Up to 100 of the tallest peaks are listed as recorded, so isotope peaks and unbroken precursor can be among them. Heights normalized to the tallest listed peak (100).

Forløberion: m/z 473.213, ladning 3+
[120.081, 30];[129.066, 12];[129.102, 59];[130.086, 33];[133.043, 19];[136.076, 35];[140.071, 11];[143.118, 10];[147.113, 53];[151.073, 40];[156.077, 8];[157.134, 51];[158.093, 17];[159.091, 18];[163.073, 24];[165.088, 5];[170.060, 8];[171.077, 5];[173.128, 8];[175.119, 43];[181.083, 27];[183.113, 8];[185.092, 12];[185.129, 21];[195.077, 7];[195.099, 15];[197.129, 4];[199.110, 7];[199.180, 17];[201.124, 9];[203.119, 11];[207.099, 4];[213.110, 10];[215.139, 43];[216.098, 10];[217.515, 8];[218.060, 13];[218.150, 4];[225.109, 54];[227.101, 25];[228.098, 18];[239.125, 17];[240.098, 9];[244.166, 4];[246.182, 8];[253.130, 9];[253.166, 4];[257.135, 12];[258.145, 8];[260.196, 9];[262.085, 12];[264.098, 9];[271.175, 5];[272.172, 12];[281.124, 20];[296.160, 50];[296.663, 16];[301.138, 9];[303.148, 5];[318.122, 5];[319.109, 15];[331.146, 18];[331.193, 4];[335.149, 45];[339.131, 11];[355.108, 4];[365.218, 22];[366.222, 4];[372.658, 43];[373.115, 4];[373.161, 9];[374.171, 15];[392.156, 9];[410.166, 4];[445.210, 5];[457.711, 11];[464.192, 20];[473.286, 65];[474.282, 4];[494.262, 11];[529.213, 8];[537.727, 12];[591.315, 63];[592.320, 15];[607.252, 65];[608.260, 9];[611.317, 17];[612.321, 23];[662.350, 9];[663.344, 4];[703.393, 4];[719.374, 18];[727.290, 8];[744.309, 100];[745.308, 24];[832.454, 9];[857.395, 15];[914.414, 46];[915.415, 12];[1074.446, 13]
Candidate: IETC[Carbamidomethyl]GIHE[Methyl]EC[Carbamidomethyl]R
Estimated confidence: fairly confident
Mods: carbamidomethylation on C4, methylation on E8 and carbamidomethylation on C10; Molecular formula: C56H92N18O21S2; Theoretical neutral mass: 1416.6126 Da; Share of listed intensity explained: 33%; Bond coverage: 8 of 10; Source protein: Mucin-2 (Fcgbpl1, E9PVG8); Position in protein: 2006-2016; Protein's organism: Mus musculus; Precursor neutral mass: 1416.617 Da; Residues the ladder does not order: I1-T3
Fragment assignments:
| m/z | ion |
|---|---|
| 744.309 | y5 |
| 607.252 | y4 |
| 914.414 | y7 |
| 335.149 | y2 |
| 215.139 | a2 |
| 372.658 | y5^2+ |
| 175.119 | y1 |
| 745.308 | y5 isotope |
| 464.192 | y3 |
| 133.043 | Imm-C(cam) |
| 331.146 | internal C[Carbamidomethyl]GI |
| 158.093 | y1-NH3 |
| 319.109 | internal TC[Carbamidomethyl]G |
| 857.395 | y6 |
| 1074.446 | y8 |
| 915.415 | y7 isotope |
| 537.727 | y8^2+ |
| 457.711 | y7^2+ |
| 608.260 | y4 isotope |
| 392.156 | internal HE[Methyl]E-H2O |
| 373.161 | y5^2+ isotope |
| 529.213 | y8-NH3^2+ |
| 727.290 | y5-NH3 |
| 318.122 | y2-NH3 |
| 410.166 | internal HE[Methyl]E |

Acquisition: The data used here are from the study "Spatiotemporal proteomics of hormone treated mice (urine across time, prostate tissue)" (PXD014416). Sample species: Mus musculus. Conditions of this sample: material: prostate; treatment: untreated; time: 8 weeks. Enzyme used for proteolysis: trypsin. Instrument and fragmentation method: Q Exactive, HCD.